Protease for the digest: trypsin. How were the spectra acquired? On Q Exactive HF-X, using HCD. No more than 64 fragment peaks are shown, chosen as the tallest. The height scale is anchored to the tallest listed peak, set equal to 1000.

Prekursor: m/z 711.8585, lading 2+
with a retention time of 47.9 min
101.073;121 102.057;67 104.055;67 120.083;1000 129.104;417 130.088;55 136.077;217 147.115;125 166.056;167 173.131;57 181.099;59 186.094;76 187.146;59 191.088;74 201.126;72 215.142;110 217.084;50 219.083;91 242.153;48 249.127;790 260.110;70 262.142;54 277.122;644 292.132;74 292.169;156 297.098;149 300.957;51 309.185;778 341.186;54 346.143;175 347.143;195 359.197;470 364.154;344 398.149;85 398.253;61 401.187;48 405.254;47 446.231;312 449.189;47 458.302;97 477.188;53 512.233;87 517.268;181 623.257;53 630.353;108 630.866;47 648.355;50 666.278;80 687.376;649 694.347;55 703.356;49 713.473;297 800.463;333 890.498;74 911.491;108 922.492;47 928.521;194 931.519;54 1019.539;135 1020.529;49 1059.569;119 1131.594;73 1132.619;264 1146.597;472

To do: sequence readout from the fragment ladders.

For precursor m/z 711.8585 and charge 2+: neutral mass 1421.702 Da.

y fragments, read from the C-terminus, starting with one water and one proton (19.018):
y1 147.115: +128.097 = K
y2 262.142: +115.027 = D
y3 359.197: +97.055 = P
y4 446.231: +87.034 = S
y5 517.268: +71.037 = A
y6 630.353: +113.085 = L/I
y7 687.376: +57.023 = G
y8 800.463: +113.087 = L/I
y9 928.521: +128.058 = Q
y10 1059.569: +131.048 = M
y11 1146.597: +87.028 = S
Mass difference, last y ion to MH+: 276.11 = a gap that may be E + F (this step gives no order)

Take a proton (1.007) as the start and read the b series from the N-terminus:
b2 277.122: +276.115 = a gap that may be E + F (this step gives no order)
b3 364.154: +87.032 = S
b5 623.257: +259.103 = a gap that may be C + R, or M + Q (this step gives no order)

That gives <276.115>SMQLGLASPDK; these steps do not settle the rest. Read L as L or I.

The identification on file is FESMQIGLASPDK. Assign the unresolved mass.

276.115 Da is FE, whose residues add up to 276.111.
The whole peptide comes to 1421.686 Da, against 1421.702 measured.

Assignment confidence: secure
Fragment annotation: y1 at 147.115, y2 at 262.142, y3 at 359.197, y4 at 446.231, y5 at 517.268, y6 at 630.353, y7 at 687.376, y8 at 800.463, y9 at 928.521, y10 at 1059.569, y11 at 1146.597, b2 at 277.122, b3 at 364.154, b5 at 623.257, y1-H2O at 129.104, y1-NH3 at 130.088, y3-H2O at 341.186, y9-NH3 at 911.491, b3-H2O at 346.143, b4-H2O at 477.188, a2 at 249.127, int SM-CO at 191.088, int ES at 217.084, int SM at 219.083, int QI at 242.153, int MQ at 260.110, int SMQ at 347.143, imm(Q) at 101.073, imm(E) at 102.057, imm(M) at 104.055, imm(F) at 120.083